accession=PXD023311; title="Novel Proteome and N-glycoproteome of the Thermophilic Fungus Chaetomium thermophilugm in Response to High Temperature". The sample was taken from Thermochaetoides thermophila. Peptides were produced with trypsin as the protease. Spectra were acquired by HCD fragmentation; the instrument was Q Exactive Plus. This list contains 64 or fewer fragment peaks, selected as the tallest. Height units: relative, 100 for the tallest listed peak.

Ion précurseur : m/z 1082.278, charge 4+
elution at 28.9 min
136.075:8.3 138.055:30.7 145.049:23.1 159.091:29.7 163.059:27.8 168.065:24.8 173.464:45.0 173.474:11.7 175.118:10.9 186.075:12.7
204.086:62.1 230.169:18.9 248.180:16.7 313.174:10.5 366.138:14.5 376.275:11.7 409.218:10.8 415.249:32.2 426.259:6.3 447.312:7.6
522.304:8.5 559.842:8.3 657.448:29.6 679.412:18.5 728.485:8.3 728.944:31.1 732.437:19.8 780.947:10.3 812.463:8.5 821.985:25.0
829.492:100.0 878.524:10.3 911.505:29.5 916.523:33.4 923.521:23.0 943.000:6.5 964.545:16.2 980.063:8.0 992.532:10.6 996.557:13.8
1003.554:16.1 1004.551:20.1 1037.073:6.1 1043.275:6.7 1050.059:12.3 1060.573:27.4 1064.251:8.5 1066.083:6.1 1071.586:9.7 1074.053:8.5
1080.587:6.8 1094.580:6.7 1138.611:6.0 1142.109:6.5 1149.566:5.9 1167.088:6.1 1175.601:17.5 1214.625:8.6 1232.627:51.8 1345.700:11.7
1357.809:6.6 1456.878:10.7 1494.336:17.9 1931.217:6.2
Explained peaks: 175.118 = y1, 409.218 = y3, 522.304 = y4, 732.437 = y6, 829.492 = y7, 415.249 = y7^2, 916.523 = y8, 1003.554 = y9, 1060.573 = y10, 1175.601 = y11, 1232.627 = y12, 1345.700 = y13, 812.463 = y7-NH3, 138.055 = ox HexNAc fragment, 168.065 = ox HexNAc-2H2O, 186.075 = ox HexNAc-H2O, 204.086 = ox HexNAc, 366.138 = ox HexHexNAc, 996.557 = Y1^3, 1064.251 = Y2^3, 1494.336 = Y1^2, 136.075 = imm. Y, 159.091 = imm. W, 230.169 = tag ion, 1004.551 = y9+i
Shortlist:
1. (tmt)-K(tmt)N(HexNAc2Hex7)ITPAAVWLGDGSSPPLLAYR as its M+1 isotope	probable
Monoisotopic mass: 4324.1025 Da
Intensity explained: 54%
Source protein: ABC transporter domain-containing protein (CTHT_0043490, G0S8U8)
Location: 945-966
Protein's organism: Chaetomium thermophilum
Order taken from the database: K1-W9, P17-L18, A20-Y21